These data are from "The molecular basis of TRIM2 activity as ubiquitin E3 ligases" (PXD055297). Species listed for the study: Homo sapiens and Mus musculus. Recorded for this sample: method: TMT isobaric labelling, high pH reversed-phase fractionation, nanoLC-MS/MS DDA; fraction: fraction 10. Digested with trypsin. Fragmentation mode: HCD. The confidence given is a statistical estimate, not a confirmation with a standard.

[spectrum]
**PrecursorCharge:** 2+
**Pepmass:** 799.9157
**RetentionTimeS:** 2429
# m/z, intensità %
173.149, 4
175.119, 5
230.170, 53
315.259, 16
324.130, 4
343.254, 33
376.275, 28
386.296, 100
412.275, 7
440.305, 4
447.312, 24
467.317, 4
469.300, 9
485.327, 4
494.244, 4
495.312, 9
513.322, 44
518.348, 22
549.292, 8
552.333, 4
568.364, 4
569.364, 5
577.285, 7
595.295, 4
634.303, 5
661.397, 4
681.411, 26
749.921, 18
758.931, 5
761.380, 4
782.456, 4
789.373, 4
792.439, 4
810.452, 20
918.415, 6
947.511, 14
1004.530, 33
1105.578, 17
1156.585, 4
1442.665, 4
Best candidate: [TMT6plex]-LC[Trioxidation]TGHEYAAK[TMT6plex] - 90%
Modifications: a TMT 6/10/11-plex tag on the N-terminus, trioxidation on C2 and a TMT 6/10/11-plex tag on K10; Mass error: -0.5 ppm; Matched intensity: 57%; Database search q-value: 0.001
Assigned peaks: 376.275 -> y1; 447.312 -> y2; 518.348 -> y3; 681.411 -> y4; 810.452 -> y5; 947.511 -> y6; 1004.530 -> y7; 1105.578 -> y8; 343.254 -> b1; 494.244 -> b2; 595.295 -> b3; 789.373 -> b5; 918.415 -> b6; 792.439 -> y5-H2O; 577.285 -> b3-H2O; 634.303 -> b4-H2O; 315.259 -> a1; 761.380 -> a5; 324.130 -> GHE internal; 230.170 -> intact tag